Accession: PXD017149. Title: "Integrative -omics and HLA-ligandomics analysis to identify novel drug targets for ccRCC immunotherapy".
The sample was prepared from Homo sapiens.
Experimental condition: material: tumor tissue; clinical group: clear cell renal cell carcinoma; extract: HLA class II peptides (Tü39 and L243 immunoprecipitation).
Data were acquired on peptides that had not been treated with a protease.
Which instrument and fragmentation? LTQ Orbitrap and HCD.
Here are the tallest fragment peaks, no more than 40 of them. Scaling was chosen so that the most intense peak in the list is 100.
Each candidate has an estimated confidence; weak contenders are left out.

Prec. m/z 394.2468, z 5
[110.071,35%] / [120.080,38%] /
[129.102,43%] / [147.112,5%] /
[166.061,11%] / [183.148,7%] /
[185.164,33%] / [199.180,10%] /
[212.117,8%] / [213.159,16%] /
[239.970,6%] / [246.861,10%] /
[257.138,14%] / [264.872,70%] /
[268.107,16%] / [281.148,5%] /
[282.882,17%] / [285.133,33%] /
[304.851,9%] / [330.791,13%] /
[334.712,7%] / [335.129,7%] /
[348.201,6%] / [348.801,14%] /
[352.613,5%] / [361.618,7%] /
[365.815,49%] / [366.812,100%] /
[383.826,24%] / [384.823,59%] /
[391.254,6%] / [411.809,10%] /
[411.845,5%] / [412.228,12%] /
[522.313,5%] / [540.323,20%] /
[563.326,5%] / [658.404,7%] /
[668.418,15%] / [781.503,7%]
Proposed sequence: FHPLHSKIIIIKKGHAK
Reliability: 90%
PTMs: none | Chemical formula: C94H155N27O19 | Theoretical neutral mass: 1966.1993 Da | Explained intensity: 32% | Backbone bonds with an ion: 6 of 16 | From protein: Insulin-like growth factor-binding protein 3 (IGFBP3, P17936) | Position in protein: 165-181 | Residues the ladder does not order: F1-H2, P3-I10, G14-A16
Marked peaks:
[110.071,35%] "H immonium" / [120.080,38%] "F immonium" /
[129.102,43%] "y1-H2O+" / [147.112,5%] "y1+" /
[166.061,11%] "?" / [183.148,7%] "?" /
[185.164,33%] "?" / [199.180,10%] "?" /
[212.117,8%] "?" / [213.159,16%] "?" /
[239.970,6%] "?" / [246.861,10%] "?" /
[257.138,14%] "a2+" / [264.872,70%] "?" /
[268.107,16%] "?" / [281.148,5%] "?" /
[282.882,17%] "?" / [285.133,33%] "b2+" /
[304.851,9%] "?" / [330.791,13%] "?" /
[334.712,7%] "y6++" / [335.129,7%] "?" /
[348.201,6%] "internal HPL" / [348.801,14%] "?" /
[352.613,5%] "?" / [361.618,7%] "?" /
[365.815,49%] "?" / [366.812,100%] "?" /
[383.826,24%] "?" / [384.823,59%] "?" /
[391.254,6%] "y7++" / [411.809,10%] "?" /
[411.845,5%] "?" / [412.228,12%] "y4+" /
[522.313,5%] "?" / [540.323,20%] "y5+" /
[563.326,5%] "internal PLHSK" / [658.404,7%] "?" /
[668.418,15%] "y6+" / [781.503,7%] "y7+"